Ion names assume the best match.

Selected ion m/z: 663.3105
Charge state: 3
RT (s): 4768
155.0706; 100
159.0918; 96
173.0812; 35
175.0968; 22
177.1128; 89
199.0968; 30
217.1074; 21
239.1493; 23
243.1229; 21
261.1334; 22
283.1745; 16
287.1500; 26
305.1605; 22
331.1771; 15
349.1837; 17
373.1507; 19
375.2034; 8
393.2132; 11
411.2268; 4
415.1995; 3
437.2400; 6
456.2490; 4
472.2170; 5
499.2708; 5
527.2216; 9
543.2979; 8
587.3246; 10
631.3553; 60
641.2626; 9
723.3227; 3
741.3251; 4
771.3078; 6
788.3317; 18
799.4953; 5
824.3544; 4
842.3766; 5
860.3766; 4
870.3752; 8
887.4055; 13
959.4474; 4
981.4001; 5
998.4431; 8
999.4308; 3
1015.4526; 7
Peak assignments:
- imm(W), 159.0918
- b3+, 373.1507
- internal QVF, 375.2034
- internal WVE, 415.1995
- b4+, 472.2170
- y4+, 527.2216
- y5+, 641.2626
- y6-NH3+, 771.3078
- y6+, 788.3317
- b8-H2O+, 842.3766
- b8+, 860.3766
- y7-NH3+, 870.3752
- y7+, 887.4055
- y8-NH3+, 998.4431
- y8+, 1015.4526
Possible peptides:
1) DAWVETTGLQVFNHNEQ [99%]
Formula: C87H126N24O30
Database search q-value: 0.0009
Protein match: DNA/RNA-binding protein ALBA4 (ALBA4, A0A5K1K8Y8)
Protein's organism: Plasmodium falciparum
Measured neutral mass: 1986.910 Da
Residues whose order the peaks leave open: D1-W3, E5-G8, H14-Q17

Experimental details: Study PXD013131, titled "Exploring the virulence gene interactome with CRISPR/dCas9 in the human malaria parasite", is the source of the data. The sample was prepared from Plasmodium falciparum 3D7. The study identifies proteins associated with var virulence gene regulatory elements in Plasmodium falciparum by targeting a tagged, catalytically inactive Cas9 to var promoters or introns, cross-linking, and immunoprecipitating chromatin for label-free proteomics. A non-targeted dCas9 strain served as background control, with replicate immunoprecipitations per strain. Experimental condition: strain: 3D7. The protein sample was treated with trypsin for digestion. Setup: Q Exactive HF-X, HCD.